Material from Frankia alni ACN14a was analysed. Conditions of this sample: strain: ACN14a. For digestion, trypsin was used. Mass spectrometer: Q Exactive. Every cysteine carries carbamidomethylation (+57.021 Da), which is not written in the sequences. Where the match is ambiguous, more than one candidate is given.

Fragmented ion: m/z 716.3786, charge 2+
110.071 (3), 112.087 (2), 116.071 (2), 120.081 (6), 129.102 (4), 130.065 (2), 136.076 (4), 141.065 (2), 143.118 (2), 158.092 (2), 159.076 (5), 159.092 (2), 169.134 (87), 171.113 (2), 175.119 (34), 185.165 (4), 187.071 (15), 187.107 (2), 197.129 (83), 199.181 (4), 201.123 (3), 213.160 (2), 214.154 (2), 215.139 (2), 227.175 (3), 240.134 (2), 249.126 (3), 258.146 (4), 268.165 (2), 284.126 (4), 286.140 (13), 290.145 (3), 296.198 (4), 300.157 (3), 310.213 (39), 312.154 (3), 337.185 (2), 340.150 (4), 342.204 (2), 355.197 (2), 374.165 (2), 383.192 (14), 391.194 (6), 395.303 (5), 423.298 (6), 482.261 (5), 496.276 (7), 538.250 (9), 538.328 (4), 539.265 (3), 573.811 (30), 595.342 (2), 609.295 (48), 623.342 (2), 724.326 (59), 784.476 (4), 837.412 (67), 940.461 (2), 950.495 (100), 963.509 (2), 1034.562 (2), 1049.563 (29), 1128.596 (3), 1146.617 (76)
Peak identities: {"y1 +R": 175.119, "y2 +D": 290.145, "y3 +T": 391.194, "y5 +AF": 609.295, "y6 +D": 724.326, "y7 +L": 837.412, "y8 +L": 950.495, "y9 +V": 1049.563, "y10 +P": 1146.617, "y10^2": 573.811, "y11^2 +V": 623.342, "b2 +AD": 187.071, "b3 +V": 286.140, "b4 +P": 383.192, "b5 +V": 482.261, "b6 +L": 595.342, "y1-17": 158.092, "y3-17": 374.165, "y10-18": 1128.596, "a2": 159.076, "a3": 258.146, "a4": 355.197, "internal VP-28": 169.134, "internal VL-28": 185.165, "internal VP": 197.129, "internal LL-28": 199.181, "internal VL": 213.160, "internal LL": 227.175, "internal VPV": 296.198, "internal LDA": 300.157, "internal PVL": 310.213, "internal DVP": 312.154, "internal LLD": 342.204, "internal PVLL": 423.298, "imm. R-17": 112.087, "imm. F": 120.081}
Suggested sequence: ADVPVLLDAFTDR (confident)
Formula: C64H102N16O21 | Intensity explained: 90% | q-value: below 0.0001 | From protein: Dehydrogenase (FRAAL0440, Q0RTI3) | Location: 473-485 | Organism: Frankia alni | Precursor neutral mass: 1430.743 Da | Stretches of unproven order: A1-D2, A9-F10